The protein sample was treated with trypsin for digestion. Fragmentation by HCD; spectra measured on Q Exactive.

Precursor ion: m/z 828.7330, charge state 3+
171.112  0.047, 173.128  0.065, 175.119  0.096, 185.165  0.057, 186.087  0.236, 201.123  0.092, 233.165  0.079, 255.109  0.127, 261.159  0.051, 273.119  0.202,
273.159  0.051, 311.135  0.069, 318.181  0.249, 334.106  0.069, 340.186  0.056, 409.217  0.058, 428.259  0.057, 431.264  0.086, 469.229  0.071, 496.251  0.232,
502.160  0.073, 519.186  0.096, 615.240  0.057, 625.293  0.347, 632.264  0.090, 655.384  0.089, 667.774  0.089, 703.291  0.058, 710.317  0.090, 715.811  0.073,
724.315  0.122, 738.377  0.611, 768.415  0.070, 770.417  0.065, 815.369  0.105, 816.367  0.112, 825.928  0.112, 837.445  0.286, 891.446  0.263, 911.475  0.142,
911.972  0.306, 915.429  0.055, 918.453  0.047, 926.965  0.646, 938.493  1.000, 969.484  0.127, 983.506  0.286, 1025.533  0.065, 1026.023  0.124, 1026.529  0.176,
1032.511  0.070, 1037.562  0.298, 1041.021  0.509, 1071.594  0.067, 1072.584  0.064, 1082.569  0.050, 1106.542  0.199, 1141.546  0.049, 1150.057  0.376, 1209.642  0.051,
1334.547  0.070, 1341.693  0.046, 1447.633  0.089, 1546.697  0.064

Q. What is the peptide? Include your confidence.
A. ANSMDIAMDRDNLVTVIESAYR (prob. 99%)

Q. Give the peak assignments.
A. y8 938.493, y16^2 926.965, y6 738.377, y18^2 1041.021, y20^2 1150.057, y5 625.293, y9 1037.562, y7 837.445, y17^2 983.506, y15^2 891.446, b2 186.087, y4 496.251, b3 273.119, y19^2 1106.542, b3-H2O 255.109, b13^2 724.315, y14^2 825.928, b15-H2O^2 815.369, y1 175.119, b5 519.186, int(VT) 201.123, b6 632.264, b12^2 667.774, b13 1447.633, b5-NH3 502.160, b13-NH3^2 715.811, y18-NH3^2 1032.511, b12 1334.547, y13^2 768.415, int(SMD) 334.106, int(VT-CO) 173.128, b14 1546.697, y3 409.217, b6-NH3 615.240, y20-NH3^2 1141.546, y16-NH3^2 918.453

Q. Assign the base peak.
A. m/z 938.493 is due to y8, that is, the last 8 residues (TVIESAYR), charge 1+.

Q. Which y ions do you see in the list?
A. y1, y3, y4, y5, y6, y7, y8, y9, y13, y14, y15, y16, y17, y18, y19 and y20.

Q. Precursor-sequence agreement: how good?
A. From the calculated m/z, 828.7334, an error of -0.5 ppm follows.